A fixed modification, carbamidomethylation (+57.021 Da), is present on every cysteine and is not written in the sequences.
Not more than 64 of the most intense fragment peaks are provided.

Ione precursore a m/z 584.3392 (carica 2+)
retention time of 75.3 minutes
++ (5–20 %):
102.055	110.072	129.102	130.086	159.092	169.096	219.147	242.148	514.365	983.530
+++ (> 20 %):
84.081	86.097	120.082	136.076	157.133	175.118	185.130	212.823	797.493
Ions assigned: 175.118: y1 +R; 514.365: y4 +LLI; 797.493: y7 +PGE; 185.130: b2 +AL; 242.148: b3 +G; 157.133: a2; 86.097: imm. L/I; 102.055: imm. E
Candidate sequences:
#1 ALGEPGELLIR (99%)
Precursor error: -1.8 ppm
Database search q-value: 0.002
Precursor neutral mass: 1166.664 Da
Order not fixed by the main ion series: A1-L2, P5-E7

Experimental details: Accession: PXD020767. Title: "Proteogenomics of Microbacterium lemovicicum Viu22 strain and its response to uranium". The specimen is from Microbacterium sp. LEw-1055. Experimental condition: strain: Viu22. Protein digestion was performed with trypsin. Instrument: Q Exactive HF.